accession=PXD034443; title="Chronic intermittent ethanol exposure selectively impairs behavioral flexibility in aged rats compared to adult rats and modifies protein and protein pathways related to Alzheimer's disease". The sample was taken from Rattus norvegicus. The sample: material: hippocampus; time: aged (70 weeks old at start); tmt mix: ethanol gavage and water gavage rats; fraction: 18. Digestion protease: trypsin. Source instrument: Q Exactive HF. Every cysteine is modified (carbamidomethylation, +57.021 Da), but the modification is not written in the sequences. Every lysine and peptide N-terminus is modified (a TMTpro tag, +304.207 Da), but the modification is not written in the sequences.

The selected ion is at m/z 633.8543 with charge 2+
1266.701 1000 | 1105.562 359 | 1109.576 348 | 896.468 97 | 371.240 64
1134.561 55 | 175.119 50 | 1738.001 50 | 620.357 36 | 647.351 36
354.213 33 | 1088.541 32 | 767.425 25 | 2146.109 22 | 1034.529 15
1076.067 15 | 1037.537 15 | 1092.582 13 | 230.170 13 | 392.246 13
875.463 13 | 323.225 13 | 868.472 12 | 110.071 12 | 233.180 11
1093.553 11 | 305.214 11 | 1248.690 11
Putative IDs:
- SVEFEPVR, very high, 99%
PTMs: only the fixed ones; Molecular formula: C51[13C]7H92N12[15N]2O17; Calculated mass: 1265.6940 Da; Intensity explained: 59%; Bond coverage: 5 of 7; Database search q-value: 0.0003; Species: Rattus norvegicus; Observed mass: 1265.694 Da; Order not shown by the fragments: V2-E3, P6-V7
Assigned peaks:
1266.701 1000 <precursor> | 1105.562 359 <none> | 1109.576 348 <none> | 896.468 97 <b(5)> | 371.240 64 <y(3)>
1134.561 55 <none> | 175.119 50 <y(1)> | 1738.001 50 <none> | 620.357 36 <b(3)> | 647.351 36 <y(5)>
354.213 33 <y(3)-NH3> | 1088.541 32 <none> | 767.425 25 <b(4)> | 2146.109 22 <none> | 1034.529 15 <none>
1076.067 15 <none> | 1037.537 15 <none> | 1092.582 13 <b(7)> | 230.170 13 <none> | 392.246 13 <b(1)>
875.463 13 <y(7)> | 323.225 13 <none> | 868.472 12 <a(5)> | 110.071 12 <none> | 233.180 11 <none>
1093.553 11 <none> | 305.214 11 <whole tag> | 1248.690 11 <none>